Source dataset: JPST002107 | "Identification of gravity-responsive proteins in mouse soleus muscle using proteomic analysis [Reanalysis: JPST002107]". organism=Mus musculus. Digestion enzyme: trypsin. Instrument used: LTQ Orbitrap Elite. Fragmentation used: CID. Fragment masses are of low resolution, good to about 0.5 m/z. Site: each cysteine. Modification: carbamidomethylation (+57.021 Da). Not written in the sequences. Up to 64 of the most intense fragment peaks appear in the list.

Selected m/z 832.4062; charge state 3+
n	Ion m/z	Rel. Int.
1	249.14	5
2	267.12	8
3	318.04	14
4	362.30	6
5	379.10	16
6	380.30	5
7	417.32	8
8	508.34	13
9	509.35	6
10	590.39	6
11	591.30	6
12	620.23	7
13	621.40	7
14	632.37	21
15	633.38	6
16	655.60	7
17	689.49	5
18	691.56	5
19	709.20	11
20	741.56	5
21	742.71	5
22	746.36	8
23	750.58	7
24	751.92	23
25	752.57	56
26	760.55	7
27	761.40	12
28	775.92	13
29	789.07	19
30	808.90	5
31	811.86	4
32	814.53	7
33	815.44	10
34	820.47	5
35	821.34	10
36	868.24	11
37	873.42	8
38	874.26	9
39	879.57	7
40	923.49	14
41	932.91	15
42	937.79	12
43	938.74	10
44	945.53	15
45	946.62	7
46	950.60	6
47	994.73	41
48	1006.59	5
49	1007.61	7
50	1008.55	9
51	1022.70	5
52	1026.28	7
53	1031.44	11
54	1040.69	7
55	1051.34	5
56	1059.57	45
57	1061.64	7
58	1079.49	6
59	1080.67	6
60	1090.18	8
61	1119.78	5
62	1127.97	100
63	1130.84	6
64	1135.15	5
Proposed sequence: unknown
Neutral mass: 2494.197 Da